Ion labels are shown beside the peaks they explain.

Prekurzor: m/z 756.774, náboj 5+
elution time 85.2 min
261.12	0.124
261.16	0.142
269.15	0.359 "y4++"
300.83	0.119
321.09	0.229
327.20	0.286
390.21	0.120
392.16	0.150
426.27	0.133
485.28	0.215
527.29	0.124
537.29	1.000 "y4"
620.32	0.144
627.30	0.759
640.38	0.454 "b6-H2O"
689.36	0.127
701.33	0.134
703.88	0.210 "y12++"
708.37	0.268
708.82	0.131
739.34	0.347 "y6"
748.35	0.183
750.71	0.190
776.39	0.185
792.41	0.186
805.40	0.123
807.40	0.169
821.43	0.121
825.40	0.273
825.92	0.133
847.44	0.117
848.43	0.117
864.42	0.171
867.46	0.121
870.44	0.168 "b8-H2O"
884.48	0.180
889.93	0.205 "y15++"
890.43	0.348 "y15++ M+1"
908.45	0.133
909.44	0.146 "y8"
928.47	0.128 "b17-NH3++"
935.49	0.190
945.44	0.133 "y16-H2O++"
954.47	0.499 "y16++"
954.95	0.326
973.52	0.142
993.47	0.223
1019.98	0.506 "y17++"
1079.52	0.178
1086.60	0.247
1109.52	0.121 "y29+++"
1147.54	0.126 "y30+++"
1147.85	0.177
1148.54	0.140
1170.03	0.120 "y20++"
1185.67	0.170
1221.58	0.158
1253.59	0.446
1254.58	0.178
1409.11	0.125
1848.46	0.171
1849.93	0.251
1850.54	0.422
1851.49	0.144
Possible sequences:
  LLLNGFDDVHFLGSNVMEEQDLRDIGISDPQHR (prob. 90%)
Explained intensity: 34%
Protein match: Ankyrin repeat and SAM domain-containing protein 1A (ANKS1A, Q92625)
Position in protein: 717-749
Organism: Homo sapiens
Measured neutral mass: 3778.834 Da

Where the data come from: The sample is from Homo sapiens. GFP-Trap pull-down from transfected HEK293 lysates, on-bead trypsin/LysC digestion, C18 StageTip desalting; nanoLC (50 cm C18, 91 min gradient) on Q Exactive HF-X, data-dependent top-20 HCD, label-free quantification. Recorded for this sample: strain: HEK293; material: cell lysate; extract: GFP-Trap affinity pull-down. Digestion of the proteins employed trypsin. Which instrument and fragmentation? Q Exactive HF-X and HCD.